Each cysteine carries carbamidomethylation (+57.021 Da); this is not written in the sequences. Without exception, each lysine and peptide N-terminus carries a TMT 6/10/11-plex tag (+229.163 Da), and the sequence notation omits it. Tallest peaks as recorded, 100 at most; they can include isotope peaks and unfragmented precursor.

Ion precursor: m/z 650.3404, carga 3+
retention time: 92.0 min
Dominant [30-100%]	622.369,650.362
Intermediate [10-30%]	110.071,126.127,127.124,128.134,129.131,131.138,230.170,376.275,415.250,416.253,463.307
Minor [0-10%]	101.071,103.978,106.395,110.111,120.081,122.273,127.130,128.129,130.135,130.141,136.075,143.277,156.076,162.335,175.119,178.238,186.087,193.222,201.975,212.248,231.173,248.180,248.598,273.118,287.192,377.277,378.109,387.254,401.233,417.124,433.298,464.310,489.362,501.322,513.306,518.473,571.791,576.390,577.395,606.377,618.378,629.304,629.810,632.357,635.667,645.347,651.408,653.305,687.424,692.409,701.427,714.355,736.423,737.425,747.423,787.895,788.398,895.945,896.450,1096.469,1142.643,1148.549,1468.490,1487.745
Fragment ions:
y1: 175.119
y6: 692.409
y10: 1148.549
b1: 287.192
b2: 401.233
b4: 645.347
b8 2+: 571.791
b9 2+: 629.304
b11 2+: 714.355
b12 2+: 787.895
imm F: 120.081
cleaved tag: 230.170
tag reporter: 126.127
tag reporter: 127.124
tag reporter: 127.130
tag reporter: 128.129
tag reporter: 128.134
tag reporter: 129.131
tag reporter: 130.135
tag reporter: 130.141
tag reporter: 131.138
cleaved tag isotope: 231.173
b9 2+ isotope: 629.810
b12 2+ isotope: 788.398
Top candidate: GNPFRPEDDGIFVTR
Est. probability: 90%
Elemental formula: C84[13C]4H134N23[15N]O26
Precursor error: -0.6 ppm
From protein: PDZ domain-containing protein (ERBIN, A0ABI7ZN97)
Organism: Felis catus
Precursor neutral mass: 1947.999 Da
Residues the ladder does not order: P3-F4, P6-D8, G10-I11, V13-T14

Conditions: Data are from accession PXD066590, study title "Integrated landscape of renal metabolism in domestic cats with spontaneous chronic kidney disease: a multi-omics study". The specimen is from Felis catus. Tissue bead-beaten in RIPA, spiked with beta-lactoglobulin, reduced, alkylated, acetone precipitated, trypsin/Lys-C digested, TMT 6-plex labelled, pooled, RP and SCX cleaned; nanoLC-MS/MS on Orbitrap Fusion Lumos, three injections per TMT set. Sample details: material: kidney medulla. Enzyme used for proteolysis: trypsin. The peptides were measured on Orbitrap Fusion Lumos.